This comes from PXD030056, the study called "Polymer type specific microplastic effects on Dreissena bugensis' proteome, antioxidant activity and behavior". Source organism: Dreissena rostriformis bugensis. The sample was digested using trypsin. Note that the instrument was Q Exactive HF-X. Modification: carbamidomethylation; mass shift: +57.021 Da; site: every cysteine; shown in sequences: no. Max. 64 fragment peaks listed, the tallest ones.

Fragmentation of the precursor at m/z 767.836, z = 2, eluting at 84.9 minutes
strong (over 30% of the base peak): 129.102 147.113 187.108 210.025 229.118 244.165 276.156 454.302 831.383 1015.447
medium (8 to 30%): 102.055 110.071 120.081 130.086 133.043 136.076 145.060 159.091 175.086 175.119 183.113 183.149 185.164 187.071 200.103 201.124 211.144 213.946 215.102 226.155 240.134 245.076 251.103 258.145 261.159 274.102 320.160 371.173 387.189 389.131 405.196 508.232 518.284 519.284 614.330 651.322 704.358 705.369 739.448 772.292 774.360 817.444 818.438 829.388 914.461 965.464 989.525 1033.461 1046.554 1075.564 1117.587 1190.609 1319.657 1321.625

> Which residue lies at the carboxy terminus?
Lysine, i.e. K.

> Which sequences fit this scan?
LDSGEW(+15.99)GCCPLPK, 90%

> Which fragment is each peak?
147.113: y1, 244.165: y2, 454.302: y4, 614.330: y5, 774.360: y6, 831.383: y7, 1033.461: y8, 229.118: b2, 129.102: y1-18, 130.086: y1-17, 226.155: y2-18, 201.124: a2, 274.102: SGE internal, 371.173: CPL internal, 389.131: DSGE internal, 102.055: immonium E, 133.043: immonium C(cam), 159.091: immonium W

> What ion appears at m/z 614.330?
That's y5 at m/z 614.330, in other words the last 5 residues (CPLPK), charge 1+.

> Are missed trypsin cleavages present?
The peptide contains none.

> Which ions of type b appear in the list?
b2.

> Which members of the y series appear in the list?
y1, y2, y4, y5, y6, y7 and y8.